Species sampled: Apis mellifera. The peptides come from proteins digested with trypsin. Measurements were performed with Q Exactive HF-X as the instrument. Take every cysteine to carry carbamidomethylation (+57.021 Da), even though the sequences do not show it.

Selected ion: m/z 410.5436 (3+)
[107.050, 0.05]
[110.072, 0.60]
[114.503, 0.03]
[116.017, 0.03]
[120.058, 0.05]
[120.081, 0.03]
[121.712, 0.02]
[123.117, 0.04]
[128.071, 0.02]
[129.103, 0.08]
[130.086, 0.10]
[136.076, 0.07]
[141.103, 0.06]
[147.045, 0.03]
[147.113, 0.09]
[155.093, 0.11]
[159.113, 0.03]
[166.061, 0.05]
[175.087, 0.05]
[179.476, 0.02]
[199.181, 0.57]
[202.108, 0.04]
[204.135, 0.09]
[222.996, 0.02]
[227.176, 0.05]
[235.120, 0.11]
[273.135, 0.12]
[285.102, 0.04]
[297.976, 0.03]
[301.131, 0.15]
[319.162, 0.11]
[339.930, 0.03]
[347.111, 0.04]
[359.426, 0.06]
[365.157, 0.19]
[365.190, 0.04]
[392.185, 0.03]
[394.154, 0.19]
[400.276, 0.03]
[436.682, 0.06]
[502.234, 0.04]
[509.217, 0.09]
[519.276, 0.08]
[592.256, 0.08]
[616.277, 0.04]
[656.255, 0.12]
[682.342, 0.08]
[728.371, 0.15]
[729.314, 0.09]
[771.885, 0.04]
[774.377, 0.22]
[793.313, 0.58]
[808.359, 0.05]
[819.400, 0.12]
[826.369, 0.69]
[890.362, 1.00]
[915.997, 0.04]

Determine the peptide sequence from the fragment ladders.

Precursor at m/z 410.5436 and 3+, hence neutral mass 1228.609 Da.

Beginning at water plus a proton (19.018), read the y ions from the C-terminus:
y1 147.113: +128.095 = K
y(n) 509.217: +362.104 = an open gap
y(n) 656.255: +147.038 = M(+15.99)
y(n) 793.313: +137.058 = H
y(n) 890.362: +97.049 = P
Delta (MH+ - last y): 339.25 = an open gap

What the steps support is [339.25]PHM(+15.99)[362.104]K; they leave the rest open.

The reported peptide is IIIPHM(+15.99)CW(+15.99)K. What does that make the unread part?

- III: calculated 339.252, observed 339.25
- C(+57.02)W(+15.99): calculated 362.105, observed 362.104
Calculated mass 1228.610 Da; observed 1228.609 Da.

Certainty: 0.90
Labelled peaks:
110.072,immonium H
129.103,y1-H2O
130.086,y1-NH3
147.113,y1
199.181,a2
227.176,b2
235.120,internal PH
285.102,internal HM(+15.99)
502.234,y7²⁺
509.217,y3
592.256,y4-CH4SO
656.255,y4
729.314,y5-CH4SO
793.313,y5
826.369,y6-CH4SO
890.362,y6